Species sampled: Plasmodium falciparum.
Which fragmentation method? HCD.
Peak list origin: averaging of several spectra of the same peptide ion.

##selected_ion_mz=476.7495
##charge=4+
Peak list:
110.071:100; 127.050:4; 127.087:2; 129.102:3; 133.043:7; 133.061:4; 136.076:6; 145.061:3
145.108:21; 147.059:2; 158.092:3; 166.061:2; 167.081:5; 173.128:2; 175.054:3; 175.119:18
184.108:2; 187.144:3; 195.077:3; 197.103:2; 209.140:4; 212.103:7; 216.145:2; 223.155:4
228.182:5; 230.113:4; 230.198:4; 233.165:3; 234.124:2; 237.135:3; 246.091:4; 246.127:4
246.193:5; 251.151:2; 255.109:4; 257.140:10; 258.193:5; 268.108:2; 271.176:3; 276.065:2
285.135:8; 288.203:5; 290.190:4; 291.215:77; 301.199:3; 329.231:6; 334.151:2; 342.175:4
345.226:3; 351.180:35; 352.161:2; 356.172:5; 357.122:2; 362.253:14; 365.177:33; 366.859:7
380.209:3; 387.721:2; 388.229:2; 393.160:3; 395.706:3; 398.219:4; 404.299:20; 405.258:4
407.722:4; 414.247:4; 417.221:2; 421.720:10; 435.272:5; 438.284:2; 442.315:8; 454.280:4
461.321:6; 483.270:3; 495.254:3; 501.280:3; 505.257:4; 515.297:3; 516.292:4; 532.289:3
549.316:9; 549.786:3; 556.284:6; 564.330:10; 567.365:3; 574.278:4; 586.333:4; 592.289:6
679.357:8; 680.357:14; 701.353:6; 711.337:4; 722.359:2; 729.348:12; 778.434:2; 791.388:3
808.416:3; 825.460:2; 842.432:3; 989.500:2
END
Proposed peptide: [iTRAQ4plex]-LSC[Carbamidomethyl]SHIFHVDC[Carbamidomethyl]LK[iTRAQ4plex]
Confidence in the match: 99%
Matched intensity: 56%
Residues the ladder does not order: H8-V9
Ion assignments:
110.071  immonium H
133.043  immonium C(cam)
145.108  tag ion
209.140  int HV-CO
223.155  int HI-CO
230.198  a1
237.135  int HV
251.151  int HI
257.140  int FH-CO
258.193  b1
276.065  int DC[Carbamidomethyl]
285.135  int FH
291.215  y1
345.226  b2
352.161  int HVD
356.172  b5-H2O²⁺
365.177  b5²⁺
398.219  int HIF
404.299  y2
421.720  b6²⁺
495.254  b7²⁺
505.257  b3
564.330  y3
574.278  b4-H2O
592.289  b4
679.357  y4
701.353  a5
711.337  b5-H2O
729.348  b5
842.432  b6
989.500  b7